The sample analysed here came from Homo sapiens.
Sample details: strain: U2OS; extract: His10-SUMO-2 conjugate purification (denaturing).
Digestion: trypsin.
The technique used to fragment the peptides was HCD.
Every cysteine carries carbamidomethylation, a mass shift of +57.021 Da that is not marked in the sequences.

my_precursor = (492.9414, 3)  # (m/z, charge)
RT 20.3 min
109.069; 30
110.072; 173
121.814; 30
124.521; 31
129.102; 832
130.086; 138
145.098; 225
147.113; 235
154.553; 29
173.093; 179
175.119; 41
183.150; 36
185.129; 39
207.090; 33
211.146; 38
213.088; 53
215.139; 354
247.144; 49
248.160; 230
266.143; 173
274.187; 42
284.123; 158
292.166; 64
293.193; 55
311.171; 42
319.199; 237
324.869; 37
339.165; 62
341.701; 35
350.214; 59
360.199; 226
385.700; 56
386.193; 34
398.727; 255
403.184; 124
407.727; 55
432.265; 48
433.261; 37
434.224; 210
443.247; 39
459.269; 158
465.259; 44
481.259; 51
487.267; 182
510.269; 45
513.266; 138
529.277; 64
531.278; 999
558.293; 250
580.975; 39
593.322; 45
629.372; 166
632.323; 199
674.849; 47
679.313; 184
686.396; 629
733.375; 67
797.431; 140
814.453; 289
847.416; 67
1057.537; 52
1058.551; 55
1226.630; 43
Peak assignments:
ion	m/z
y1 +K	147.113
y2 +T	248.160
y3 +A	319.199
y4 +N(deam)	434.224
y5 +P	531.278
y5^2+	266.143
y6 +T	632.323
y7 +T	733.375
y8 +N	847.416
y10 +PL	1057.537
y10^2+	529.277
y11^2+ +K	593.322
y12^2+ +Y	674.849
b2 +KY	292.166
y1-H2O	129.102
y1-NH3	130.086
y5-H2O	513.266
b8-NH3^2+	465.259
precursor-NH3^3+	487.267
internal PN(deam)A	284.123
Best match: KYKPLNTTPN(deam)ATK (99%)
PTMs: deamidation on N10; Formula: C66H109N17O21; Monoisotopic mass: 1475.7984 Da; Precursor mass error: +2.7 ppm; Intensity explained: 48%; Backbone bonds with an ion: 11 of 12; Taxon: Homo sapiens; Measured neutral mass: 1475.802 Da; Order taken from the database: P4-L5